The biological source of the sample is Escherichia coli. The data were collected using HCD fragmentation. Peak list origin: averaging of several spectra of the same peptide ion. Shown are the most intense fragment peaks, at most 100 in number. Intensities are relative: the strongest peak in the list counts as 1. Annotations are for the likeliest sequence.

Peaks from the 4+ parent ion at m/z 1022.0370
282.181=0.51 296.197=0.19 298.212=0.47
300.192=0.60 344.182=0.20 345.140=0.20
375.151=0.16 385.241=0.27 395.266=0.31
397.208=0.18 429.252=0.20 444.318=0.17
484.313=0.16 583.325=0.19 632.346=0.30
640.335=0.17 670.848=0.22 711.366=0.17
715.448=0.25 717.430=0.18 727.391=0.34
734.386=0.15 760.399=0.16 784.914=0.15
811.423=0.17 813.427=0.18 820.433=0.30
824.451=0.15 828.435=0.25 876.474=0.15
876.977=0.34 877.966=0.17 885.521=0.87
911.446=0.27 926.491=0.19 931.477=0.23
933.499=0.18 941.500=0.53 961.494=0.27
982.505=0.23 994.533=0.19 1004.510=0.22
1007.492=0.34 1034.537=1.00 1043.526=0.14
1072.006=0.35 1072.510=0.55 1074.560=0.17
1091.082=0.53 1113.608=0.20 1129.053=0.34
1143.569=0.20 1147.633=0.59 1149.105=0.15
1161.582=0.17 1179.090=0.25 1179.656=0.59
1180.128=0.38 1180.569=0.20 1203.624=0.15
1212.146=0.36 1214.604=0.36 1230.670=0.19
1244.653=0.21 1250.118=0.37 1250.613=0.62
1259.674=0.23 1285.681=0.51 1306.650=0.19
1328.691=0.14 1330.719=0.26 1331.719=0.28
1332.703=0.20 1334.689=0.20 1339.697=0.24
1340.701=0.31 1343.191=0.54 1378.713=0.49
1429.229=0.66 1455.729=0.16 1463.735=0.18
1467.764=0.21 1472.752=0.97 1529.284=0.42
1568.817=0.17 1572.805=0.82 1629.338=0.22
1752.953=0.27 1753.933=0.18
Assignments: {"b(3)-H2O": 282.181, "internal ALL": 298.212, "b(3)": 300.192, "internal TEI": 344.182, "internal NTE": 345.140, "internal STAD": 375.151, "internal VTLA": 385.241, "b(4)-H2O": 395.266, "y(4)": 444.318, "b(5)": 484.313, "y(6)": 715.448, "y(13)++": 734.386, "y(14)++": 784.914, "b(8)-NH3": 811.423, "y(15)++": 820.433, "b(8)": 828.435, "y(16)++": 876.977, "y(8)": 961.494, "y(18)++": 1034.537, "y(19)++": 1091.082, "y(20)++": 1147.633, "y(21)-NH3++": 1203.624, "y(21)++": 1212.146, "b(33)+++": 1214.604, "y(11)": 1259.674, "y(22)++": 1285.681, "y(12)": 1330.719, "y(12) isotope": 1331.719, "y(12) 2nd isotope": 1332.703, "y(23)-NH3++": 1334.689, "y(23)++": 1343.191, "y(24)++": 1378.713, "y(25)++": 1429.229, "y(26)-H2O++": 1463.735, "y(13)": 1467.764, "y(26)++": 1472.752, "y(27)++": 1529.284, "y(14)": 1568.817, "y(28)++": 1572.805, "y(29)++": 1629.338, "y(16)": 1752.953, "y(16) isotope": 1753.933}
Peptide: VVTLANTEISLSTADFELLWELATHAGQIMDRDALLK, probability 99%
Calculated monoisotopic mass: 4084.1191 Da | Cleavages seen: 23 of 36 | Protein match: Transcriptional regulatory protein RstA (rstA, P52108) | Protein positions: 152-188 | Species: Escherichia coli | Residues whose order the peaks leave open: V1-T3, L4-A5, N6-E8, W20-E21, G27-I29, M30-D31, R32-D33, A34-K37